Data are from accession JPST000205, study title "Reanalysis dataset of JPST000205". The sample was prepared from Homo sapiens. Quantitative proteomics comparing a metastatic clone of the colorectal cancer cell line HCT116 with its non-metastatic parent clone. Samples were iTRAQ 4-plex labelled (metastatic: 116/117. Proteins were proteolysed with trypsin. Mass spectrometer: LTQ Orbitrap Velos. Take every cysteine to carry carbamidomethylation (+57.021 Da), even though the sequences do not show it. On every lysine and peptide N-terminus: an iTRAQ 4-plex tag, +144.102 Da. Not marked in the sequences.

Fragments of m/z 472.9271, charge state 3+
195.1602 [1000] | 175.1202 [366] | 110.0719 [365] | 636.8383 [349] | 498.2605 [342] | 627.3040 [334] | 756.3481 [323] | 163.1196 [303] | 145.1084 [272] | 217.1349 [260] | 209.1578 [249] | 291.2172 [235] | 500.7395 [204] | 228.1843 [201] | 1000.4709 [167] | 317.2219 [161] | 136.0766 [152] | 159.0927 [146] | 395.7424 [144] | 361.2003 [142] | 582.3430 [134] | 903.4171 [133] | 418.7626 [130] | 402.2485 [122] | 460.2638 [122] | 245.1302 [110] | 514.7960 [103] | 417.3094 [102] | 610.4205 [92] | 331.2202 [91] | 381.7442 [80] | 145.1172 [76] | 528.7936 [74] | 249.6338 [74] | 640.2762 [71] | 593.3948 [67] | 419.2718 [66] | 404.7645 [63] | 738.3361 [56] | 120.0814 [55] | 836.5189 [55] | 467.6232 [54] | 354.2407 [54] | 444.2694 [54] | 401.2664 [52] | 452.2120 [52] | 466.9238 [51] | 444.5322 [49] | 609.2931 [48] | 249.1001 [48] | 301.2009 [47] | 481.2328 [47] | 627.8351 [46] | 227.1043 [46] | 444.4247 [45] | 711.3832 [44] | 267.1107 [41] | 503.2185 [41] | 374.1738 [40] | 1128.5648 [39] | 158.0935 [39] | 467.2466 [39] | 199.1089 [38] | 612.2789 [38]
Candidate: KPFEEHWR, probability 0.99
Bonds covered: 7 of 7
Species: Homo sapiens
Fragment assignments: 175.12 [y1 +R] | 361.20 [y2 +W] | 498.26 [y3 +H] | 249.63 [y3++] | 627.30 [y4 +E] | 756.35 [y5 +E] | 903.42 [y6 +F] | 452.21 [y6++] | 1000.47 [y7 +P] | 500.74 [y7++] | 417.31 [b1 +K] | 209.16 [b1++] | 331.22 [b3++ +PF] | 395.74 [b4++ +E] | 460.26 [b5++ +E] | 528.79 [b6++ +H] | 158.09 [y1-NH3] | 481.23 [y3-NH3] | 609.29 [y4-H2O] | 738.34 [y5-H2O] | 466.92 [precursor-H2O+++] | 217.13 [int(PF-CO)] | 245.13 [int(PF)] | 249.10 [int(EH-H2O)] | 267.11 [int(EH)] | 374.17 [int(PFE)] | 503.22 [int(PFEE)] | 640.28 [int(PFEEH)] | 110.07 [imm H] | 120.08 [imm F] | 159.09 [imm W] | 145.11 [cleaved tag]